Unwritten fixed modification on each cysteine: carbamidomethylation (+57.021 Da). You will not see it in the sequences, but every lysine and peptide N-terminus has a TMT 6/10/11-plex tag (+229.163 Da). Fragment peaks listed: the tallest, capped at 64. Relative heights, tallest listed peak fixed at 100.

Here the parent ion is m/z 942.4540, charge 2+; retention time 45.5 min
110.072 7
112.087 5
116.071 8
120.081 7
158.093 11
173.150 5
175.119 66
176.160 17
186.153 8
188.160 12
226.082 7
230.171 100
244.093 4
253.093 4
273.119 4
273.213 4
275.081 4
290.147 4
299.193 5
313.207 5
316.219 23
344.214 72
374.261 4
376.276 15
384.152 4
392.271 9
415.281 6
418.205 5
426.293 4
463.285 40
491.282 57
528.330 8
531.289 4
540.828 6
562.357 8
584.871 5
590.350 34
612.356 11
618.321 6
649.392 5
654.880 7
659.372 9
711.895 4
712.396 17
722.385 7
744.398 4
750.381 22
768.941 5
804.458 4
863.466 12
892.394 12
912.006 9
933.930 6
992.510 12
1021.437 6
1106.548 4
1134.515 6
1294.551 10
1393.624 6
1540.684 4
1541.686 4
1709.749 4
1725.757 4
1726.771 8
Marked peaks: 112.087 [immonium R-NH3]; 120.081 [immonium F]; 158.093 [y(1)-NH3]; 175.119 [y(1)]; 226.082 [int EN-H2O]; 230.171 [cleaved tag]; 244.093 [int EN]; 273.119 [y(2)-NH3]; 275.081 [int NC]; 290.147 [y(2)]; 316.219 [a(1)]; 344.214 [b(1)]; 418.205 [y(3)]; 463.285 [a(2)]; 491.282 [b(2)]; 531.289 [y(4)]; 562.357 [a(3)]; 590.350 [b(3)]; 618.321 [y(5)]; 722.385 [a(4)]; 750.381 [b(4)]; 863.466 [b(5)]; 892.394 [y(7)]; 933.930 [prec-NH3++]; 992.510 [b(6)]; 1021.437 [y(8)]; 1106.548 [b(7)]; 1134.515 [y(9)]; 1294.551 [y(10)]; 1393.624 [y(11)]; 1540.684 [y(12)]; 1541.686 [y(12) iso1]
Suggested sequence: NFVCLENCSLQDR
Reliability: 0.99
Could also be: nothing close
PTMs: only the fixed ones | Error: +3.5 ppm | Explained intensity: 72% | Protein match: Protein phosphatase 1 regulatory subunit 3C (Ppp1r3c, Q7TMB3) | Protein positions: 155-167 | Organism: Mus musculus

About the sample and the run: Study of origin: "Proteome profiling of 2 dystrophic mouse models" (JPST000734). Taxonomy: Mus musculus. Sample conditions: strain: C57BL/6 background; material: tibialis anterior muscle; health: mixed: healthy and Duchenne muscular dystrophy models; multiplexed genotypes: wild type, mdx, mdx52 (3 mice each); fraction: IEF fraction 41. The digestion used trypsin. For these measurements the instrument was Q Exactive and fragmentation was done by HCD.